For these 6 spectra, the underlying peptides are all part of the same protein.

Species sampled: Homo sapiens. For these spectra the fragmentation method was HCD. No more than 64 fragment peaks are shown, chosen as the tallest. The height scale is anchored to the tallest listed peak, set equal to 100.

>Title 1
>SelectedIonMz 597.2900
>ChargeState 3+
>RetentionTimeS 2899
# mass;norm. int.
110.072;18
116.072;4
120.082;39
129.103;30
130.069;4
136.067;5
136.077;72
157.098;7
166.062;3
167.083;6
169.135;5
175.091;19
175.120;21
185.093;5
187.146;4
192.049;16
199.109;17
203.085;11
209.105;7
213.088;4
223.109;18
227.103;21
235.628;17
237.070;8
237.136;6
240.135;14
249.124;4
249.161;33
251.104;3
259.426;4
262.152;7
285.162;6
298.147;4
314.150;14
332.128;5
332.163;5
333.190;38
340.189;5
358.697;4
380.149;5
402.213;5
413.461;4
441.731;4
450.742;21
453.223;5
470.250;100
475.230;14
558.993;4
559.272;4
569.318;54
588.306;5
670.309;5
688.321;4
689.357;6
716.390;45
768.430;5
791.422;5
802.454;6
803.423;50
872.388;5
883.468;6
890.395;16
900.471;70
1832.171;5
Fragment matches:
y1: 175.120
y2: 262.152
y3: 333.190
y4: 470.250
y4^2+: 235.628
y5: 569.318
y5^2+: 285.162
y6: 716.390
y6^2+: 358.697
y7: 803.423
y7^2+: 402.213
y8: 900.471
y8^2+: 450.742
b2: 203.085
b3: 332.128
b8: 890.395
y4-NH3: 453.223
y8-H2O^2+: 441.731
b8-H2O: 872.388
a2: 175.091
int PS-CO: 157.098
int PS-H2O: 167.083
int PS: 185.093
int HA: 209.105
int DP: 213.088
int VH: 237.136
int PSF-H2O: 314.150
int PSF: 332.163
immonium H: 110.072
immonium F: 120.082
Proposed peptide: MAEKDSLDPSFVHASR
Confidence in the match: secure, 99%

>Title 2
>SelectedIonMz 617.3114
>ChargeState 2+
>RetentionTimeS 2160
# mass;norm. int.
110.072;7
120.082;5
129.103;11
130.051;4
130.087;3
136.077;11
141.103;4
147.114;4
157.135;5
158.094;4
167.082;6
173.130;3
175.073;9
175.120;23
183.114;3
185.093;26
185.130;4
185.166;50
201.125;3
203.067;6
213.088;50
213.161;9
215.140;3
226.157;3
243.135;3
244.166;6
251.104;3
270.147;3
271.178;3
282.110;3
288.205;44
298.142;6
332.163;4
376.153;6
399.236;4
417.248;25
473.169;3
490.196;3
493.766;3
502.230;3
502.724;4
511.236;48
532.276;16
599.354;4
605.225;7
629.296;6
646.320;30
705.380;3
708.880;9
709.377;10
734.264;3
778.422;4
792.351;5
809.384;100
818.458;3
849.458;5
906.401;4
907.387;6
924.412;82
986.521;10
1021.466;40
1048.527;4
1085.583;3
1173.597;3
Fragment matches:
y1: 175.120
y2: 288.205
y3: 417.248
y4: 532.276
y5: 646.320
y6: 809.384
y7: 924.412
y8: 1021.466
y8^2+: 511.236
b2: 213.161
y1-NH3: 158.094
y2-NH3: 271.178
y3-H2O: 399.236
y5-NH3: 629.296
y6-NH3: 792.351
y7-H2O: 906.401
y7-NH3: 907.387
y8-H2O^2+: 502.230
y8-NH3^2+: 502.724
a2: 185.166
int PD-CO: 185.093
int PD: 213.088
int EI-CO: 215.140
int EI: 243.135
int PDY: 376.153
int PDYN: 490.196
int PDYND: 605.225
int PDYNDE: 734.264
immonium Y: 136.077
Proposed peptide: LVPDYNDEIR
Confidence in the match: secure, 99%

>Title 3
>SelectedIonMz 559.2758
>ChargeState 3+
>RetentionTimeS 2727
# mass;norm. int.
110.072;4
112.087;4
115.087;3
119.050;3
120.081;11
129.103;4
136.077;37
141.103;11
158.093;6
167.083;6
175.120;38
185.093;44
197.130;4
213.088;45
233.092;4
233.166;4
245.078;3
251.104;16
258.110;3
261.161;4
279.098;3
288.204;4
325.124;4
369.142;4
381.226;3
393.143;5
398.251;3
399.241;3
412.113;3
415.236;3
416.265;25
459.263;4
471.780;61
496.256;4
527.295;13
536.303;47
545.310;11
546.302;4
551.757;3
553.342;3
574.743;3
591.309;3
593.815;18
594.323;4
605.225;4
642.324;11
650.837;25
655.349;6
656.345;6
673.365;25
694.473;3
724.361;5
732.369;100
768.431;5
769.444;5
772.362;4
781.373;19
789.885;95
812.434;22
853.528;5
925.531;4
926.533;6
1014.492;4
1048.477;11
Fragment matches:
y1: 175.120
y2: 288.204
y3: 416.265
y4: 545.310
y5: 673.365
y6^2+: 415.236
y7^2+: 471.780
y8^2+: 536.303
y9^2+: 593.815
y10^2+: 650.837
y11^2+: 732.369
y12^2+: 789.885
b2: 213.088
b5: 605.225
y1-NH3: 158.093
y3-H2O: 398.251
y3-NH3: 399.241
y4-H2O: 527.295
y5-H2O: 655.349
y5-NH3: 656.345
y6-NH3: 812.434
y7-NH3: 925.531
y10-NH3^2+: 642.324
y12-NH3^2+: 781.373
a2: 185.093
int DE: 245.078
int DY-CO: 251.104
int QE: 258.110
int DY: 279.098
int DYN: 393.143
immonium R-NH3: 112.087
immonium Y: 136.077
Proposed peptide: PDYNDEIRQEQLR
Confidence in the match: secure, 99%

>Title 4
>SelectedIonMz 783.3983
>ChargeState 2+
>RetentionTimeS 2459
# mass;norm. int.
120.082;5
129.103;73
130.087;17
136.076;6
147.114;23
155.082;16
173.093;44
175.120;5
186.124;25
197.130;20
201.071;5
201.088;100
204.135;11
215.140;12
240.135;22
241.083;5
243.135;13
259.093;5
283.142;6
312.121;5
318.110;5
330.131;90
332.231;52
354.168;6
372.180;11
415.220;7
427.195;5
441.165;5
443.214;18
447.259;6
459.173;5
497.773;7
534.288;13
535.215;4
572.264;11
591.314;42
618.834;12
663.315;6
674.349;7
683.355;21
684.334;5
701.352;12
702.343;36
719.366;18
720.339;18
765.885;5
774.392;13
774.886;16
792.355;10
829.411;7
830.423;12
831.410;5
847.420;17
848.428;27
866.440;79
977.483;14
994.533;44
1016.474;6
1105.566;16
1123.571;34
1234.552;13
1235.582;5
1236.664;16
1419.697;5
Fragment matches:
y1: 147.114
y3: 332.231
y4: 447.259
y5: 534.288
y6: 591.314
y7: 719.366
y8: 866.440
y9: 994.533
y9^2+: 497.773
y10: 1123.571
y11: 1236.664
y11^2+: 618.834
y12^2+: 683.355
b2: 201.088
b3: 330.131
b4: 443.214
b5: 572.264
b7: 847.420
b11: 1234.552
b13: 1419.697
y1-H2O: 129.103
y1-NH3: 130.087
y7-H2O: 701.352
y7-NH3: 702.343
y8-H2O: 848.428
y10-H2O: 1105.566
y12-H2O^2+: 674.349
b3-H2O: 312.121
b7-H2O: 829.411
a2: 173.093
a4: 415.220
p-H2O^2+: 774.392
p-NH3^2+: 774.886
int GK: 186.124
int EI-CO: 215.140
int EE-H2O: 241.083
int EI: 243.135
int EE: 259.093
int EEI-H2O: 354.168
int EEI: 372.180
immonium F: 120.082
Proposed peptide: AEEIEKFQGSDGKK
Confidence in the match: secure, 99%

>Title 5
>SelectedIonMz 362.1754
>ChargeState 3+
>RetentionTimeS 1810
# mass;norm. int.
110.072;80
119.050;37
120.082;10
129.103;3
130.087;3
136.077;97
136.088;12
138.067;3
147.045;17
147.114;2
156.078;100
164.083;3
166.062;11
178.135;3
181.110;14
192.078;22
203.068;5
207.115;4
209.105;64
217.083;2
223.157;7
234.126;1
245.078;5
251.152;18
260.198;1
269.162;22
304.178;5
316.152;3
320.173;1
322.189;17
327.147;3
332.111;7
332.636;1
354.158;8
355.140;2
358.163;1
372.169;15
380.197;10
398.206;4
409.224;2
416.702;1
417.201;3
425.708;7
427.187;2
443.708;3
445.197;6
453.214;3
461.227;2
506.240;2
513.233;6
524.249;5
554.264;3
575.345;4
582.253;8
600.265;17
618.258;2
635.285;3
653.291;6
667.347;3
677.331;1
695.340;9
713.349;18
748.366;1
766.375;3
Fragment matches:
y1: 156.078
y2: 269.162
y3: 398.206
y4: 513.233
y5: 600.265
y6: 713.349
y7^2+: 425.708
y8^2+: 461.227
b3: 372.169
y1-H2O: 138.067
y2-H2O: 251.152
y3-H2O: 380.197
y5-H2O: 582.253
y6-H2O: 695.340
y7-H2O^2+: 416.702
b3-H2O: 354.158
b4-H2O^2+: 234.126
a2: 207.115
int AH-CO: 181.110
int SD: 203.068
int AH: 209.105
int DE-CO: 217.083
int DE: 245.078
int LSD: 316.152
int AHL: 322.189
int SDE: 332.111
int DEL: 358.163
int AHLS: 409.224
int LSDE: 445.197
int HLSD: 453.214
immonium H: 110.072
immonium Y: 136.077
Proposed peptide: YAHLSDELH
Confidence in the match: secure, 99%

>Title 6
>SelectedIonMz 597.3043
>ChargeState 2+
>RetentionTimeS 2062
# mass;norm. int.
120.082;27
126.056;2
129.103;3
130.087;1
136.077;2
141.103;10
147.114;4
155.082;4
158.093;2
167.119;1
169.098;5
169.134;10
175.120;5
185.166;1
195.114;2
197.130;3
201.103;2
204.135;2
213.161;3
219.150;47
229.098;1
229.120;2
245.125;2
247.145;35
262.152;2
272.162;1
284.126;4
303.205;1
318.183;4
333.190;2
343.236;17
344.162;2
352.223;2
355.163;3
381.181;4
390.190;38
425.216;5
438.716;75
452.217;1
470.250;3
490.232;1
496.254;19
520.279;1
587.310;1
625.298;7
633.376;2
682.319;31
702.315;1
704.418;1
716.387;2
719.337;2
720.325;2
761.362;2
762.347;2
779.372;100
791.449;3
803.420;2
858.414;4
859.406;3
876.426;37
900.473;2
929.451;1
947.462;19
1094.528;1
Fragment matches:
y1: 175.120
y2: 262.152
y3: 425.216
y4: 496.254
y5: 625.298
y6: 682.319
y7: 779.372
y7^2+: 390.190
y8: 876.426
y8^2+: 438.716
y9: 947.462
y10: 1094.528
b2: 247.145
b3: 318.183
y1-NH3: 158.093
y2-NH3: 245.125
y7-H2O: 761.362
y7-NH3: 762.347
y7-H2O^2+: 381.181
y8-H2O: 858.414
y8-NH3: 859.406
y9-H2O: 929.451
a2: 219.150
int AP-CO: 141.103
int PG: 155.082
int PP-CO: 167.119
int AP: 169.098
int PP: 195.114
int PGE: 284.126
int PGEA: 355.163
int PPGEA: 452.217
immonium F: 120.082
immonium Y: 136.077
Proposed peptide: VFAPPGEAYSR
Confidence in the match: secure, 99%

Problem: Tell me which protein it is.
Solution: KH domain-containing, RNA-binding, signal transduction-associated protein 2 (KHDRBS2, Q5VWX1).

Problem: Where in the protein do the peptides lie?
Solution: MAEKDSLDPSFVHASR (11-26), AEEIEKFQGSDGKK (29-42), YAHLSDELH (124-132), VFAPPGEAYSR (137-147), LVPDYNDEIR (159-168), PDYNDEIRQEQLR (161-173).

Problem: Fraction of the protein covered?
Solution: Sequence coverage is 19% (65 of 349 residues).